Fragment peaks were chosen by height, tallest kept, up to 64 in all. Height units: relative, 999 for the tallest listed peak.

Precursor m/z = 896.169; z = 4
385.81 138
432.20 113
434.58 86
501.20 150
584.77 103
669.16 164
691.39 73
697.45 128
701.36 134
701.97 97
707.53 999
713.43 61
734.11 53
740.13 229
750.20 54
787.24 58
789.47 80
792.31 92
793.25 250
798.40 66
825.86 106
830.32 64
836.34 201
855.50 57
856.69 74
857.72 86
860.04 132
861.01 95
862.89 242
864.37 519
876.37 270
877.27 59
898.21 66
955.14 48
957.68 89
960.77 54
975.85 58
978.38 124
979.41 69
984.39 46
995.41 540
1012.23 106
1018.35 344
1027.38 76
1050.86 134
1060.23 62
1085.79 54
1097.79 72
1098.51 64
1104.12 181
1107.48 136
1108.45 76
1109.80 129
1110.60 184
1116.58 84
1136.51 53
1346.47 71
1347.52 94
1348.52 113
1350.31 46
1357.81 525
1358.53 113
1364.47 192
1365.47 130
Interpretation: [+229.1629]-SDS[+79.9663]IRPALNSPVERPSSDQEEGETSAQTER
Conf.: more likely than not
Runners-up: [+229.1629]-SDSIRPALNS[+79.9663]PVERPSSDQEEGETSAQTER, less likely; [+229.1629]-S[+79.9663]DSIRPALNSPVERPSSDQEEGETSAQTER, less likely
Protein match: E3 ubiquitin-protein ligase AMFR (AMFR, Q9UKV5)
Residues: 507-536
What each peak is for the first candidate: 385.81 is b5-H3PO4++, 432.20 is b2, 434.58 is b5++ or b6-H3PO4++, 501.20 is b3-H3PO4, 691.39 is y6, 701.97 is b17+++, 707.53 is b18-H3PO4+++, 740.13 is b18+++ or y13++, 750.20 is b19-H3PO4+++, 789.47 is b13-H3PO4++, 792.31 is y7, 825.86 is b20+++, 876.37 is y16++, 898.21 is b23-H3PO4+++, 957.68 is y26+++, 978.38 is y9, 979.41 is y9 iso1, 995.41 is y27+++, 1018.35 is y18++, 1027.38 is b27-H3PO4+++, 1050.86 is y28+++, 1107.48 is y10, 1108.45 is y10 iso1, 1109.80 is b18++, 1116.58 is y20++, 1347.52 is y12-NH3, 1357.81 is y25++, 1364.47 is y12, 1365.47 is y12 iso1

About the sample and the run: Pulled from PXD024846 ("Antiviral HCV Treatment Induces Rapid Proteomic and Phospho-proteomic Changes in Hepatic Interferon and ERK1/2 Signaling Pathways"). The biological material was derived from Homo sapiens. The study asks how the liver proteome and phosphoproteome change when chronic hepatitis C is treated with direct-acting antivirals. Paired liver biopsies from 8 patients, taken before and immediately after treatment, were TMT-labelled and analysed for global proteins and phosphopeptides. Recorded for this sample: material: liver biopsy; clinical group: chronic hepatitis C virus infection; treatment: before and after direct-acting antiviral therapy mixed in TMT plex. Data acquired on Orbitrap Fusion. Low-resolution MS/MS; allow 0.5 m/z on fragment masses.